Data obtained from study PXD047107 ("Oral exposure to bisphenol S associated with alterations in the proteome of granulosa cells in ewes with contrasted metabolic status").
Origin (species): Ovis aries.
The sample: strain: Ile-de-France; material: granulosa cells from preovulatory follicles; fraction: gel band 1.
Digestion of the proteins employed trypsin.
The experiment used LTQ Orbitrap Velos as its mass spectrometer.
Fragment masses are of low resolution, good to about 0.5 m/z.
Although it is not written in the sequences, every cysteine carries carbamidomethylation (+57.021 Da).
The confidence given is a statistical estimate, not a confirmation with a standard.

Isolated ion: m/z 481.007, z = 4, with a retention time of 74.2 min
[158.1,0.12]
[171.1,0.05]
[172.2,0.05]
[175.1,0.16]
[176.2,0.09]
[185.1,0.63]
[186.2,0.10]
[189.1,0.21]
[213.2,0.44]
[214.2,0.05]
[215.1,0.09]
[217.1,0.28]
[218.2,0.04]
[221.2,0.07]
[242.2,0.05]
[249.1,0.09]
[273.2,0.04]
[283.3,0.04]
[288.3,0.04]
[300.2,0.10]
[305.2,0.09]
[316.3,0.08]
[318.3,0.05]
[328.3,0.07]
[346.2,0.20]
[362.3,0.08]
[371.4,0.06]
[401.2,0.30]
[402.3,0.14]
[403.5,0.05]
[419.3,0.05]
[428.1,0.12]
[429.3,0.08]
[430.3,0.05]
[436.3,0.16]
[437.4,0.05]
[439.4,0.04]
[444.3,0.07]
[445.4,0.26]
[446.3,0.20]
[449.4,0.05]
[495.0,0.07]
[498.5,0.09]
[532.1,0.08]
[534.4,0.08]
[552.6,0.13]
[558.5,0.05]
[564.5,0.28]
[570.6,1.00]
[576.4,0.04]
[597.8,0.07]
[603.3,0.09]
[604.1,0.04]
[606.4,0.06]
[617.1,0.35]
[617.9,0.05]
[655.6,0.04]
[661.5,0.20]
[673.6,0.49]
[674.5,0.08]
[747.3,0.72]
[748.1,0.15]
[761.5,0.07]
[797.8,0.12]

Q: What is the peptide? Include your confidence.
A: LVDTFLEDVKNLYHSK
Match probability: 99%

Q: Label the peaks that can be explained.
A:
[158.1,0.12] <unknown>
[171.1,0.05] <unknown>
[172.2,0.05] <unknown>
[175.1,0.16] <unknown>
[176.2,0.09] <unknown>
[185.1,0.63] <a2>
[186.2,0.10] <unknown>
[189.1,0.21] <unknown>
[213.2,0.44] <b2>
[214.2,0.05] <unknown>
[215.1,0.09] <unknown>
[217.1,0.28] <y2-NH3>
[218.2,0.04] <unknown>
[221.2,0.07] <unknown>
[242.2,0.05] <unknown>
[249.1,0.09] <unknown>
[273.2,0.04] <unknown>
[283.3,0.04] <unknown>
[288.3,0.04] <unknown>
[300.2,0.10] <a3>
[305.2,0.09] <unknown>
[316.3,0.08] <unknown>
[318.3,0.05] <unknown>
[328.3,0.07] <b3>
[346.2,0.20] <unknown>
[362.3,0.08] <unknown>
[371.4,0.06] <y3>
[401.2,0.30] <unknown>
[402.3,0.14] <unknown>
[403.5,0.05] <unknown>
[419.3,0.05] <unknown>
[428.1,0.12] <unknown>
[429.3,0.08] <unknown>
[430.3,0.05] <unknown>
[436.3,0.16] <unknown>
[437.4,0.05] <unknown>
[439.4,0.04] <unknown>
[444.3,0.07] <unknown>
[445.4,0.26] <y7(2+)>
[446.3,0.20] <unknown>
[449.4,0.05] <unknown>
[495.0,0.07] <y8(2+)>
[498.5,0.09] <y12(3+)>
[532.1,0.08] <unknown>
[534.4,0.08] <y4>
[552.6,0.13] <y9(2+)>
[558.5,0.05] <unknown>
[564.5,0.28] <unknown>
[570.6,1.00] <y14(3+)>
[576.4,0.04] <b5>
[597.8,0.07] <unknown>
[603.3,0.09] <unknown>
[604.1,0.04] <unknown>
[606.4,0.06] <unknown>
[617.1,0.35] <y10(2+)>
[617.9,0.05] <unknown>
[655.6,0.04] <unknown>
[661.5,0.20] <unknown>
[673.6,0.49] <y11(2+)>
[674.5,0.08] <unknown>
[747.3,0.72] <y12(2+)>
[748.1,0.15] <unknown>
[761.5,0.07] <y6>
[797.8,0.12] <y13(2+)>

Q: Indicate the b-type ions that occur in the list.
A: b2, b3 and b5.

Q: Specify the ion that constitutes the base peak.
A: mz=570.6; ion=y14(3+); description=the last 14 residues (DTFLEDVKNLYHSK), charge 3+

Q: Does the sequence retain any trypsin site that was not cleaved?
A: 1 missed, following K10.